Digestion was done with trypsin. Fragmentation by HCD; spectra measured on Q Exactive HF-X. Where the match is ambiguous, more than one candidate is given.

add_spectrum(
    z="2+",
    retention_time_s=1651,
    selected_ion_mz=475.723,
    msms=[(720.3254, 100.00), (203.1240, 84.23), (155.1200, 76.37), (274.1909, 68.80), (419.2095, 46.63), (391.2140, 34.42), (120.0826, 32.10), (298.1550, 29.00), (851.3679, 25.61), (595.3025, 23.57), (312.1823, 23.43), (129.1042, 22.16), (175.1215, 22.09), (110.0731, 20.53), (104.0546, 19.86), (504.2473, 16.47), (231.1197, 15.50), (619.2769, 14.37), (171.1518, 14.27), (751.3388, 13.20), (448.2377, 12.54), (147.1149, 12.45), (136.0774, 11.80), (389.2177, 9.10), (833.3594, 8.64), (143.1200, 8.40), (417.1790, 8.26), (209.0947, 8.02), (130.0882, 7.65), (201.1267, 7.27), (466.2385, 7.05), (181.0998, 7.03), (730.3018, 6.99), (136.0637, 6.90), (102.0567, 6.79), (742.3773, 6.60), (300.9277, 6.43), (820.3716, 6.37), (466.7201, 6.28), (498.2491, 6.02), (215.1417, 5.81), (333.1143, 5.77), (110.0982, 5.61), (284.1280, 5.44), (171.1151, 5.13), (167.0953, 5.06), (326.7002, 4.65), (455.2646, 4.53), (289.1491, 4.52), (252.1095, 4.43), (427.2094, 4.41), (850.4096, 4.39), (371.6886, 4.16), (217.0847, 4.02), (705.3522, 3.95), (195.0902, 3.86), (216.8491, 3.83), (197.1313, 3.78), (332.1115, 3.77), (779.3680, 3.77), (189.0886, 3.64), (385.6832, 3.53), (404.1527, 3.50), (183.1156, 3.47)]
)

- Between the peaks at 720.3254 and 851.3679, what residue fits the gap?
  A residue mass of 131.0405, that of methionine (M), matches the observed gap of 131.0425.

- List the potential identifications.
  VMTDDDVR, probability 99%

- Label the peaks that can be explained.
  Imm-M (104.0546); y1 (175.1215); internal-TD-CO (189.0886); a2 (203.1240); internal-TD (217.0847); b2 (231.1197); y2 (274.1909); internal-TDD (332.1115); y3 (389.2177); y7-H2O++ (417.1790); precursor-H2O++ (466.7201); y4 (504.2473); y5 (619.2769); y6 (720.3254); y7-H2O (833.3594); y7 (851.3679)

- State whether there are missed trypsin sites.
  It has none.

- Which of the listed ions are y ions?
  y1, y2, y3, y4, y5, y6 and y7.

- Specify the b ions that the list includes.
  b2.

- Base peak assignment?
  Ion y6 is the peak at m/z 720.3254: the last 6 residues (TDDDVR), charge 1+.